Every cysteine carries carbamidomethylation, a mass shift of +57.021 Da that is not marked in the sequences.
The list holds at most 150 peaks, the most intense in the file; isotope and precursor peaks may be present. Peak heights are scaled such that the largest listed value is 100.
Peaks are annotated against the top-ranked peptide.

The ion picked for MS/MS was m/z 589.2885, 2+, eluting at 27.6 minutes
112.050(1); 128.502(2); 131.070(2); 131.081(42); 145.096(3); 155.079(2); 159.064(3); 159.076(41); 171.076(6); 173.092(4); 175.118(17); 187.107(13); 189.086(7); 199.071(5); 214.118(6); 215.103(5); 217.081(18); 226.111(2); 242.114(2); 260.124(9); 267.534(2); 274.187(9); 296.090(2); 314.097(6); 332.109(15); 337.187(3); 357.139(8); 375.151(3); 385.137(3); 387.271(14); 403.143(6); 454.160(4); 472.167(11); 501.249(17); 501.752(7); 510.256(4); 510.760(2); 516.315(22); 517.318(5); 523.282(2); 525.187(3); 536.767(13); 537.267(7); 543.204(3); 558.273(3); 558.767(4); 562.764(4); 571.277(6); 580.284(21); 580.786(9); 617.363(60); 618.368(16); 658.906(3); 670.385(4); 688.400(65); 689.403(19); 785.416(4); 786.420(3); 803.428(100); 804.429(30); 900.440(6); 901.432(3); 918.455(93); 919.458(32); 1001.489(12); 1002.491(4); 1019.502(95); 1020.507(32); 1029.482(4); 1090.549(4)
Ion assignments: [(175.118, "y1+"), (274.187, "y2+"), (387.271, "y3+"), (516.315, "y4+"), (617.363, "y5+"), (688.400, "y6+"), (803.428, "y7+"), (918.455, "y8+"), (1019.502, "y9+"), (510.256, "y9++"), (1090.549, "y10+"), (159.076, "b2+"), (260.124, "b3+"), (375.151, "b4+"), (670.385, "y6-H2O+"), (785.416, "y7-H2O+"), (900.440, "y8-H2O+"), (1001.489, "y9-H2O+"), (501.249, "y9-H2O++"), (536.767, "y10-H2O++"), (242.114, "b3-H2O+"), (357.139, "b4-H2O+"), (472.167, "b5-H2O+"), (543.204, "b6-H2O+"), (131.081, "a2+"), (580.284, "precursor-H2O++"), (145.096, "internal-AT-CO"), (173.092, "internal-AT"), (189.086, "internal-TD-CO"), (199.071, "internal-TD-H2O"), (217.081, "internal-TD"), (314.097, "internal-TDN[Deamidated]-H2O"), (332.109, "internal-TDN[Deamidated]"), (403.143, "internal-ATDN[Deamidated]"), (501.752, "y9-H2O++ M+1"), (510.760, "y9++ M+1"), (517.318, "y4+ M+1"), (537.267, "y10-H2O++ M+1"), (580.786, "precursor-H2O++ M+1"), (618.368, "y5+ M+1"), (689.403, "y6+ M+1"), (786.420, "y7-H2O+ M+1"), (804.429, "y7+ M+1"), (919.458, "y8+ M+1"), (1002.491, "y9-H2O+ M+1"), (1020.507, "y9+ M+1")]
Call: SATDN[Deamidated]ATELVR [confident, 99%]
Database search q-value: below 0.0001
Order taken from the database: none

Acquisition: Sample organism: Ferrimicrobium acidiphilum DSM 19497. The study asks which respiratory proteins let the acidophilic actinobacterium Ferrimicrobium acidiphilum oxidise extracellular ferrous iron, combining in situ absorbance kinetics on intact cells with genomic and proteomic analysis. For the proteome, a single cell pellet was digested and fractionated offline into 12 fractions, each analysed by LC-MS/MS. Experimental condition: strain: DSM 19497; material: cells. Proteolytic enzyme: trypsin. MS2 spectra: HCD, acquired on Orbitrap Fusion.